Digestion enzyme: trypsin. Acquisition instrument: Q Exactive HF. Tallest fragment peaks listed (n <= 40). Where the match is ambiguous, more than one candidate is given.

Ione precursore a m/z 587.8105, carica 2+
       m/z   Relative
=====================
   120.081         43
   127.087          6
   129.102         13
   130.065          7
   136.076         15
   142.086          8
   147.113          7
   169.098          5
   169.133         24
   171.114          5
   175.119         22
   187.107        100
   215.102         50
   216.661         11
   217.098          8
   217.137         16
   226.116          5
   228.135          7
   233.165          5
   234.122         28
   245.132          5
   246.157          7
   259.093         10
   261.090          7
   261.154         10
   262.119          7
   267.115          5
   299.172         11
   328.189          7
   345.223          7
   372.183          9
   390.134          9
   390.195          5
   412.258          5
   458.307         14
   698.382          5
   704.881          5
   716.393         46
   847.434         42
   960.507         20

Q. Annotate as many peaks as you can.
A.
- 175.12: y1+ +R
- 246.16: y2+ +A
- 345.22: y3+ +V
- 458.31: y4+ +I
- 716.39: y6+ +EE
- 847.43: y7+ +M
- 960.51: y8+ +L
- 215.10: b2+ +DV
- 328.19: b3+ +L
- 698.38: y6-H2O+
- 187.11: a2+
- 171.11: int VA
- 217.14: int LM-CO
- 245.13: int LM
- 259.09: int EE
- 261.09: int ME
- 390.13: int MEE

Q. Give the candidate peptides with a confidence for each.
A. DVLMEEIVAR 99%

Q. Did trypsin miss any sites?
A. The peptide contains none.

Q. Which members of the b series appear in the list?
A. b2 and b3.

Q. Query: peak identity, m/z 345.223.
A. m/z 345.223 is y3+: the last 3 residues (VAR), charge 1+.

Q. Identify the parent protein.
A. Phosphate acetyltransferase (pta, B4EZE0, Proteus mirabilis), residues 83 to 92.